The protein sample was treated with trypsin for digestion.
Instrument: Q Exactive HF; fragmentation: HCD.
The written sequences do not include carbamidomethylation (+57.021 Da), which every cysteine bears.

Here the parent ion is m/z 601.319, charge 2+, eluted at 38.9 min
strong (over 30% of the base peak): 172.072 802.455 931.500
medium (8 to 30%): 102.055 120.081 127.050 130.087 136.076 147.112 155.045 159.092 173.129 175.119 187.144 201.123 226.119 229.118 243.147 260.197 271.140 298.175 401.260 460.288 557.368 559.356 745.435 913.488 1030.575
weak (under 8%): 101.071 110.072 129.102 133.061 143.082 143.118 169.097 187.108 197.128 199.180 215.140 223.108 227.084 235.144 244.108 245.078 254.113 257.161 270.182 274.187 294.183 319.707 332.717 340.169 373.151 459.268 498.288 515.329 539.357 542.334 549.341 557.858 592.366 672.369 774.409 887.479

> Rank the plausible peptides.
{"GNVEGWVSVVR": "99%"}

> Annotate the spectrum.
{"y1": 175.12, "y2": 274.19, "y4": 460.29, "y5": 559.36, "y6": 745.44, "y7": 802.46, "y8": 931.50, "y9": 1030.58, "b2": 172.07, "b3": 271.14, "y2-NH3": 257.16, "y5-NH3": 542.33, "y8-H2O": 913.49, "b2-NH3": 155.05, "b3-NH3": 254.11, "a3": 243.15, "int VS-H2O": 169.10, "int VS": 187.11, "int VE-CO": 201.12, "int VE": 229.12, "int GW": 244.11, "int EGW": 373.15, "immonium E": 102.06, "immonium W": 159.09}

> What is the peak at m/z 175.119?
m/z: 175.119 | Ion: y1 | Description: the last residue (R), charge 1+

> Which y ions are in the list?
y1, y2, y4, y5, y6, y7, y8 and y9.